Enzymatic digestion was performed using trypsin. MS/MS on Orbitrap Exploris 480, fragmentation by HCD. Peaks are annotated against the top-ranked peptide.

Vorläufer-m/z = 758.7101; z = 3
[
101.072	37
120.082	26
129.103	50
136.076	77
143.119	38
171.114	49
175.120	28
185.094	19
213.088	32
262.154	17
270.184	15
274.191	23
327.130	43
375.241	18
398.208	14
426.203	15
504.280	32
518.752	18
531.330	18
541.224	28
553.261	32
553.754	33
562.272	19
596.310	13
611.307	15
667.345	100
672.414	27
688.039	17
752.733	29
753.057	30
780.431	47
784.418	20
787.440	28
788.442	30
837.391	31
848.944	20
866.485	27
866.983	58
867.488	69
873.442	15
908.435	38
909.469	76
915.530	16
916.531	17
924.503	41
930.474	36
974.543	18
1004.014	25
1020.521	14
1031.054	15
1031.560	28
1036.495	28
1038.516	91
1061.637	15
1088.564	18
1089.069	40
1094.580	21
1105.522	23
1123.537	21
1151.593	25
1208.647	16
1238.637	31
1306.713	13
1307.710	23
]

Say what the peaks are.
667.345	y_5
1038.516	y_8
136.076	imm. Y
909.469	y_7
780.431	y_6
908.435	b_8
101.072	imm. Q
553.754	b_10-NH3++
553.261	b_10-H2O++
504.280	y_4
837.391	b_7
1238.637	y_10
1036.495	b_9
175.120	y_1
1151.593	y_9
1105.522	b_10-H2O
1123.537	b_10
562.272	b_10++
375.241	y_3
518.752	b_9++
262.154	y_2
611.307	y_10-NH3++
426.203	int(PEAQ)
1020.521	y_8-H2O

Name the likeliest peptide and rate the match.
YGYRAPEAQSLEELYELSR - 0.99

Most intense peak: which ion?
m/z 667.345 = y_5; the last 5 residues (YELSR), charge 1+.

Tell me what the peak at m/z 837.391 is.
The m/z 837.391 peak is b_7, meaning the first 7 residues (YGYRAPE), charge 1+.

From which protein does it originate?
Glutamyl-tRNA(Gln) amidotransferase subunit A (gatA, A0A4P6HTF2, Solidesulfovibrio carbinolicus), residues 330 to 348.

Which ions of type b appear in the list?
b7, b8, b9 and b10.